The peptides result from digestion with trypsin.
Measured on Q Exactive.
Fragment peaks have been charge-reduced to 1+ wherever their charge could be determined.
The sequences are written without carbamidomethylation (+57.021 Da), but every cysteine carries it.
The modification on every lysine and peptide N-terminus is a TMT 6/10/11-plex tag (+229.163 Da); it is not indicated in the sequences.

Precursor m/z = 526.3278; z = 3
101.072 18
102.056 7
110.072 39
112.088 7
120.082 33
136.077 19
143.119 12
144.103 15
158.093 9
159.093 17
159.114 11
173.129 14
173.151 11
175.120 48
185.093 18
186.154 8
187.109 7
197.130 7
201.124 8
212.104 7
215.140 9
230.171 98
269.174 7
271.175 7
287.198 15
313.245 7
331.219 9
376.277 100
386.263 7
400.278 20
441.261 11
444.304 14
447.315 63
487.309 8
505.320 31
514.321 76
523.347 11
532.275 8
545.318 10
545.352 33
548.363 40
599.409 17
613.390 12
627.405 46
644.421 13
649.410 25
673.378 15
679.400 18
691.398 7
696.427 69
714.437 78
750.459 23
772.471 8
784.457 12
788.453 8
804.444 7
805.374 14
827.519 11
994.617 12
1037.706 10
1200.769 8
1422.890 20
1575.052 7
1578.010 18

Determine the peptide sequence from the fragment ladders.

At charge 3+, a precursor m/z of 526.3278 gives a neutral mass of 1575.962 Da.

y series, C-terminal end first, starting from the mass of water plus a proton (19.018):
y1 376.277: +357.259 = K(+229.16)
y2 447.315: +71.038 = A
y3 548.363: +101.048 = T
y4 649.410: +101.047 = T
y5 750.459: +101.049 = T
Gap from the last y ion to MH+: 826.51 = a gap that this step does not resolve

Here is the b series, read from the N-terminus and starting from a proton (1.007):
b2 400.278: +399.271 = maybe A + V, or G + L/I, after taking off the terminal +229.16; order not shown
b3 514.321: +114.043 = N
b4 627.405: +113.084 = L/I
b5 714.437: +87.032 = S
b6 827.519: +113.082 = L/I

Partial sequence: {399.271}NLSLTTTAK. L is written for L/I.

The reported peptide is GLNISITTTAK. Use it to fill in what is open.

[TMT6plex]-GL accounts for the 399.271 gap (calc. 399.268).
Calculated mass 1575.960 Da; observed 1575.962 Da.

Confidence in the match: 99%
Interpreted peaks:
int(IS-CO) 173.129
int(IT-H2O) 197.130
int(IS) 201.124
int(IT) 215.140
cleaved tag 230.171
y1 376.277
b2 400.278
y2 447.315
b3 514.321
y3 548.363
a4 599.409
b4 627.405
y4 649.410
b5-H2O 696.427
b5 714.437
y5 750.459
b6 827.519